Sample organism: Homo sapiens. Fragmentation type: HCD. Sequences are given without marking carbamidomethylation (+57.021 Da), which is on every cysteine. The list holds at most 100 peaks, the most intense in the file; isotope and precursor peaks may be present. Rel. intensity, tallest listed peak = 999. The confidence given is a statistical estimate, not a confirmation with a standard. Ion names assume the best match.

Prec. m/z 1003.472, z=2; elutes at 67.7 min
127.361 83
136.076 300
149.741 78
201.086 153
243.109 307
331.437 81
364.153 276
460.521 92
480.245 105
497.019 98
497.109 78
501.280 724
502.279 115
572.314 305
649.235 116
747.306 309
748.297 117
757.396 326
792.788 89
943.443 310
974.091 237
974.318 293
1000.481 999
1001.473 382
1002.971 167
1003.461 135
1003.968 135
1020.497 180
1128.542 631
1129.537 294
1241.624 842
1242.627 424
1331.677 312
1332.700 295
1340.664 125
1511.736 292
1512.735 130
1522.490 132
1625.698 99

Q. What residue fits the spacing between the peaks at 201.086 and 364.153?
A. The spacing comes out at 163.067. That corresponds to tyrosine (Y), residue mass 163.063.

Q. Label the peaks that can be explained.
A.
- 501.280: y4+
- 572.314: y5+ +A
- 757.396: y7+ +GQ
- 943.443: y9+ +GE
- 1000.481: y10+ +G
- 1128.542: y11+ +Q
- 1241.624: y12+ +L
- 1511.736: y15+ +GNV
- 201.086: b2+ +EA
- 364.153: b3+ +Y
- 649.235: b6-NH3+
- 747.306: b7-H2O+
- 748.297: b7-NH3+
- 243.109: internal QGG
- 136.076: immonium Y
- 502.279: y4+ 13C
- 1129.537: y11+ 13C
- 1242.627: y12+ 13C
- 1512.735: y15+ 13C

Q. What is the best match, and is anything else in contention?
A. EAYMGNVLQGGEGQAPTRQ - 99%

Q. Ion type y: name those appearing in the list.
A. y4, y5, y7, y9, y10, y11, y12 and y15.

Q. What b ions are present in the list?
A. b2 and b3.